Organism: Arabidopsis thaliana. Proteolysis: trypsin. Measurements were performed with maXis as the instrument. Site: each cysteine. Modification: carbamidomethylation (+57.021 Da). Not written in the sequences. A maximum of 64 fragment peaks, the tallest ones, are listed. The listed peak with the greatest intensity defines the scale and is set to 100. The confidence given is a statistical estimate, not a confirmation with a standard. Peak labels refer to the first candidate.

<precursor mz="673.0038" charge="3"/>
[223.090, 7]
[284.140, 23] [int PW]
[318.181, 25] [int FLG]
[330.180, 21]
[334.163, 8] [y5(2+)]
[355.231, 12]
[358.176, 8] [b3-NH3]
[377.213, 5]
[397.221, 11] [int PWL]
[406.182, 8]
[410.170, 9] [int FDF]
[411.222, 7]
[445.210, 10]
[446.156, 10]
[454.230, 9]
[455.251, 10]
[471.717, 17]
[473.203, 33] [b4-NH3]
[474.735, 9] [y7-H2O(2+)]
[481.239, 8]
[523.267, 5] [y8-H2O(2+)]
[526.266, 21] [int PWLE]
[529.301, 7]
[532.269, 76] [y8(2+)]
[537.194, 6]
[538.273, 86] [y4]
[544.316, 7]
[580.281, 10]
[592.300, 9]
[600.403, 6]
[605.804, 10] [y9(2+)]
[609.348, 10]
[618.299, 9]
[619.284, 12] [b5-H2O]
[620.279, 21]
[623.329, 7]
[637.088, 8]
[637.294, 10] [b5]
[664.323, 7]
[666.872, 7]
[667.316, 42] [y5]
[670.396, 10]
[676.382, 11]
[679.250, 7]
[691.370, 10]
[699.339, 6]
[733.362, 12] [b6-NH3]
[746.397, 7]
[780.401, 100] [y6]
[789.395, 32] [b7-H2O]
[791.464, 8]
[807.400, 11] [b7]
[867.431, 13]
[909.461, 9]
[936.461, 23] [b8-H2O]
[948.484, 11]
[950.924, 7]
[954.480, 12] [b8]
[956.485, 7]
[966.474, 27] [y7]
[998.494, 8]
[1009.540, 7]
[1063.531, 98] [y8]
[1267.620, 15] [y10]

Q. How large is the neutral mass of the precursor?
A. 2015.990 Da, found by subtracting 1.00728 from the m/z and multiplying the difference by 3.

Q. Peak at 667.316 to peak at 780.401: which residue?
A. The residue matching the gap of 113.085 is leucine or isoleucine (L/I), residue mass 113.084.

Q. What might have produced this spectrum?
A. QVFDFLGFPWLEPHER (confidence 99%)

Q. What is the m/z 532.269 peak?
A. What appears at m/z 532.269 is y8(2+), namely the last 8 residues (PWLEPHER), charge 2+.